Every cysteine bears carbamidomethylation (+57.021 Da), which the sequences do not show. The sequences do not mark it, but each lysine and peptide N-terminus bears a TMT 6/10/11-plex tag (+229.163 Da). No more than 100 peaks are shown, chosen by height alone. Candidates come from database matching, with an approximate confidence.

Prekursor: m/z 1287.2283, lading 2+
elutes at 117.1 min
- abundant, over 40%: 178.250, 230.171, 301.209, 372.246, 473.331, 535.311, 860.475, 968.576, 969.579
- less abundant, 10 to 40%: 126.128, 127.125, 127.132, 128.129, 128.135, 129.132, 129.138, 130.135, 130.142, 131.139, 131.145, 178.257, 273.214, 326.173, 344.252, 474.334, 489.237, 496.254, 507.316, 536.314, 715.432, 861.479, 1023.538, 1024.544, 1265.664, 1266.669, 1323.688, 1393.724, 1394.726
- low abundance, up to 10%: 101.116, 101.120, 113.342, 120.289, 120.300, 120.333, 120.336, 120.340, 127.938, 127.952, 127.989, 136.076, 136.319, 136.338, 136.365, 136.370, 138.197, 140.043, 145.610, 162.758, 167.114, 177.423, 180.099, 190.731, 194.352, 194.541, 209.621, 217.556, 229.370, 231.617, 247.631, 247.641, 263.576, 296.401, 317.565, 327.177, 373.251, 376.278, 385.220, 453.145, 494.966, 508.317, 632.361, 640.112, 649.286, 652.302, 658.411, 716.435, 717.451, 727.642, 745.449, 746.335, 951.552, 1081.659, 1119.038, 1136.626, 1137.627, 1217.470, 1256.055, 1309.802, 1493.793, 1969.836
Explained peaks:
- 376.278: y1 +K
- 473.331: y2 +P
- 658.411: y4 +GQ
- 715.432: y5 +G
- 968.576: y8 +PGV
- 1081.659: y9 +I
- 301.209: b1 +A
- 372.246: b2 +A
- 535.311: b3 +Y
- 632.361: b4 +P
- 745.449: b5 +I
- 860.475: b6 +D
- 1023.538: b7 +Y
- 1136.626: b8 +I
- 1265.664: b9 +E
- 1393.724: b11 +GA
- 951.552: y8-NH3
- 273.214: a1
- 344.252: a2
- 507.316: a3
- 717.451: a5
- 326.173: internal PID
- 489.237: internal YPID
- 496.254: internal PGVGGQ
- 136.076: imm. Y
- 230.171: cleaved tag
- 126.128: tag reporter
- 127.125: tag reporter
- 127.132: tag reporter
- 128.129: tag reporter
- 128.135: tag reporter
- 129.132: tag reporter
- 129.138: tag reporter
- 130.135: tag reporter
- 130.142: tag reporter
- 131.139: tag reporter
- 131.145: tag reporter
- 327.177: internal PID isotope
- 373.251: b2 isotope
- 474.334: y2 isotope
- 508.317: a3 isotope
- 536.314: b3 isotope
- 716.435: y5 isotope
- 861.479: b6 isotope
- 969.579: y8 isotope
- 1024.544: b7 isotope
- 1137.627: b8 isotope
- 1266.669: b9 isotope
- 1394.726: b11 isotope
Peptide matches: {"AAYPIDYIEGAVIPGVGGQPK": 0.99}
Calculated monoisotopic mass: 2572.4307 Da; Precursor mass error: +4.4 ppm; Species: Desulfitobacterium hafniense; Measured neutral mass: 2572.442 Da

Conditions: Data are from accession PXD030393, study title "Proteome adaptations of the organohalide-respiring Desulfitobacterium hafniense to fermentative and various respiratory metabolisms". Taxonomy: Desulfitobacterium hafniense DCB-2. Sample conditions: strain: DCB-2; material: cells; extract: OFF-Gel peptide fraction; fraction: 02. Protein cleavage by trypsin. Instrument: Orbitrap Fusion Lumos (fragmentation by HCD).